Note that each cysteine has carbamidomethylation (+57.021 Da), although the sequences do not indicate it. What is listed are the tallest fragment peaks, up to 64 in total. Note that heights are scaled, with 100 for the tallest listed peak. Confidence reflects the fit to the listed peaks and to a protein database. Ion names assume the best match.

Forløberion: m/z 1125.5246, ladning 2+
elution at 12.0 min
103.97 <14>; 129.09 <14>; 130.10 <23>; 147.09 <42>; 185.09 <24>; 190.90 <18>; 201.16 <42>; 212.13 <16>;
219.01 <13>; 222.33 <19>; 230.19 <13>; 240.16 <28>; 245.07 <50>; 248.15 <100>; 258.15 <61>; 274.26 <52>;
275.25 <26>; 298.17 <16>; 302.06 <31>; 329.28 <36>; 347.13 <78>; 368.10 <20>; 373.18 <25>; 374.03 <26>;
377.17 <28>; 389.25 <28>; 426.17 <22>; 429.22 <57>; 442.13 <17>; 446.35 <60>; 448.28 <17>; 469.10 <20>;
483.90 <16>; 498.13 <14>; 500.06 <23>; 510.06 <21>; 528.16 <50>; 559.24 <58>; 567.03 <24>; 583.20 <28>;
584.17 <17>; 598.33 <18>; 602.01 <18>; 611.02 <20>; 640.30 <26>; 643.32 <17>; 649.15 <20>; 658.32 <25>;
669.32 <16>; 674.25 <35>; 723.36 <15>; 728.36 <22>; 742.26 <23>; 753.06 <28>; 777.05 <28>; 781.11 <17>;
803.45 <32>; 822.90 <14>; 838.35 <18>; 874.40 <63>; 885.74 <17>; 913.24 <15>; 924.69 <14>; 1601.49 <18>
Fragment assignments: [(129.09, "y1-H2O"), (130.10, "y1-NH3"), (147.09, "y1"), (190.90, "a2"), (201.16, "b2-H2O"), (219.01, "b2"), (248.15, "y2"), (258.15, "b3-H2O"), (347.13, "y3"), (377.17, "a4"), (429.22, "y4-NH3"), (446.35, "y4"), (559.24, "y5"), (649.15, "b6"), (674.25, "y6"), (777.05, "b7"), (803.45, "y7"), (874.40, "y8")]
Sequence: MSGEDEQQEQTIAEDLVVTK, high, 99%
Chemical formula: C92H152N24O39S; Monoisotopic mass: 2249.0369 Da; Matched intensity: 43%; Bond coverage: 11 of 19; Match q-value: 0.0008; Measured neutral mass: 2249.035 Da; Order taken from the database: M1-S2, G3-E6, Q8-I12

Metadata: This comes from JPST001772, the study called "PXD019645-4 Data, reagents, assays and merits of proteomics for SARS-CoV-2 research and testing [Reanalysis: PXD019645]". Protease for the digest: trypsin. Tandem mass spectra were obtained on Orbitrap Fusion Lumos. Fragment m/z values are accurate only to about 0.5.